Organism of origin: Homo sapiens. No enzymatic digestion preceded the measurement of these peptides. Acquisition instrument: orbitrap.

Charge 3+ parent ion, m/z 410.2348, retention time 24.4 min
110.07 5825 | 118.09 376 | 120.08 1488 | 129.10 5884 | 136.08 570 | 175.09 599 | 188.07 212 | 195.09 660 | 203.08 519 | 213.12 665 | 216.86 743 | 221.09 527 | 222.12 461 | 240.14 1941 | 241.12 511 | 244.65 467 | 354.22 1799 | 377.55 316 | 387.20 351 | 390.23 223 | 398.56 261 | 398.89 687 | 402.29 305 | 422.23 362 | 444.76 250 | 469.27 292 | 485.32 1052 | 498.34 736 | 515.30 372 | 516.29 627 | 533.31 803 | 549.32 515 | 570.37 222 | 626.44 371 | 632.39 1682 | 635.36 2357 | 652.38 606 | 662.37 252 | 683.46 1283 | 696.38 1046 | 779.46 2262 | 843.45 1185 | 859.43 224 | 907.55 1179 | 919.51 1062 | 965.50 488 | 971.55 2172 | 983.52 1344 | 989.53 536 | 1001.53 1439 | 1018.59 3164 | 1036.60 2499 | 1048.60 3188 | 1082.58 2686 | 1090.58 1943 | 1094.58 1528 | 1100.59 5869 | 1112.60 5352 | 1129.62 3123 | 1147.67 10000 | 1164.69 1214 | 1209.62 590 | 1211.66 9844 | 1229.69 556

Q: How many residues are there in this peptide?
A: 9 residues long.

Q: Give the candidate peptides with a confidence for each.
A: KEKFFM(+15.99)RKV [99%]

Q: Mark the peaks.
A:
1100.59	y_8
1082.58	y_8-H2O
1036.60	y_8-CH4SO
779.46	y_6-CH4SO
971.55	y_7
240.14	b_2-H2O
632.39	y_5-CH4SO
1094.58	b_8-NH3
120.08	imm(F)
983.52	b_7
843.45	y_6
907.55	y_7-CH4SO
919.51	b_7-CH4SO
696.38	y_5
533.31	b_4
516.29	b_4-NH3
549.32	y_4
241.12	b_2-NH3
965.50	b_7-H2O
118.09	y_1
515.30	b_4-H2O
422.23	y_6 2+
402.29	y_3
662.37	b_5-H2O

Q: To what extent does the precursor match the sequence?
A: We calculate m/z 410.2339, so the error is +2.3 ppm.